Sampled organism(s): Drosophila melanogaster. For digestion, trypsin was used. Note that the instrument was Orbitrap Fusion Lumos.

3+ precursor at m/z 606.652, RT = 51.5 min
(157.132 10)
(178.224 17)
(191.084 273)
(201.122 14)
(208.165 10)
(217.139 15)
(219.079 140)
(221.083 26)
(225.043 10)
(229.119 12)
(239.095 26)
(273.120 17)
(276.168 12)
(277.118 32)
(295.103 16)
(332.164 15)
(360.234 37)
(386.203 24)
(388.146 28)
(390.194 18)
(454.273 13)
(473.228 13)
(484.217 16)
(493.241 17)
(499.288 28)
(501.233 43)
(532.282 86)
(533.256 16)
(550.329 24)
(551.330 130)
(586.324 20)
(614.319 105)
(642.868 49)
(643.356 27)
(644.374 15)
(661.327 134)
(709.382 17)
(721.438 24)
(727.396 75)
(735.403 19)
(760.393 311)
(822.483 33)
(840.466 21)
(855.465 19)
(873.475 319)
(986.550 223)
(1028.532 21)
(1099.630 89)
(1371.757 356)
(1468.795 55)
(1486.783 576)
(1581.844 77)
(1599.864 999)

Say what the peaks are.
360.234 = y3, 532.282 = y5, 661.327 = y6, 760.393 = y7, 873.475 = y8, 986.550 = y9, 1099.630 = y10, 550.329 = y10(2+), 642.868 = y12(2+), 1371.757 = y13, 1486.783 = y14, 1599.864 = y15, 219.079 = b2, 332.164 = b3, 855.465 = y8-H2O, 1581.844 = y15-H2O, 191.084 = a2, 201.122 = int(LD-CO), 229.119 = int(LD), 273.120 = int(SGQ), 386.203 = int(SGQL), 388.146 = int(DSGQ)

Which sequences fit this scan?
1. SMLDSGQLLIVEGDGRK [very strong, 99%]